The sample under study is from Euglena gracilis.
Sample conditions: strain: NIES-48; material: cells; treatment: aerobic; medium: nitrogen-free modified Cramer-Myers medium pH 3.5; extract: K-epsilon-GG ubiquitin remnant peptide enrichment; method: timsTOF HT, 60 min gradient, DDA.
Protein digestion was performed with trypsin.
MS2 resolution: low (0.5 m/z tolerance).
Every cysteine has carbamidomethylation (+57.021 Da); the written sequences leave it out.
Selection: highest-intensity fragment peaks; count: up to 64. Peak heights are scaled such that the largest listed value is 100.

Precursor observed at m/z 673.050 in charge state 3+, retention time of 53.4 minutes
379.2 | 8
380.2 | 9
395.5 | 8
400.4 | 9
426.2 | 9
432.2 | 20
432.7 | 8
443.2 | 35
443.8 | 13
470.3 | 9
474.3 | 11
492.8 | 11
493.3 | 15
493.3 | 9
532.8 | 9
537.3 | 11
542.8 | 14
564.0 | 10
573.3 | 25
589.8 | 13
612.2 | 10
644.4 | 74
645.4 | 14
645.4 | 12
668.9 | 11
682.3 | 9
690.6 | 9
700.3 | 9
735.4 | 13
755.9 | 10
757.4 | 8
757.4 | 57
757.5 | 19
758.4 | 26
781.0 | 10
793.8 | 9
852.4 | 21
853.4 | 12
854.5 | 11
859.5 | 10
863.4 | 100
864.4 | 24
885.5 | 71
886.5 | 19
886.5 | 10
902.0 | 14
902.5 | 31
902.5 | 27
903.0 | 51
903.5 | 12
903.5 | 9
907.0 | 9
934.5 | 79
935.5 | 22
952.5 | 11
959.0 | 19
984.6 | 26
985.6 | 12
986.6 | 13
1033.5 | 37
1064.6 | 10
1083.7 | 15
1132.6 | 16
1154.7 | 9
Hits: {"RFAVVALQVVAPLEYWR": "confident"}
Modifications: none
Calculated mass: 2016.1309 Da
Matched intensity: 54%
Bond coverage: 8 of 16
Observed mass: 2016.128 Da
Fragment ions: 379.2 = b7^2+ | 443.2 = b8^2+ | 474.3 = b4 | 493.3 = b9^2+ | 542.8 = b10^2+ | 573.3 = b5 | 644.4 = b6 | 645.4 = b6 M+1 | 757.4 = b7 | 863.4 = y6 | 864.4 = y6 M+1 | 885.5 = b8 | 886.5 = b8 M+1 | 934.5 = y7 | 935.5 = y7 M+1 | 984.6 = b9 | 985.6 = b9 M+1 | 1033.5 = y8 | 1083.7 = b10 | 1132.6 = y9 | 1154.7 = b11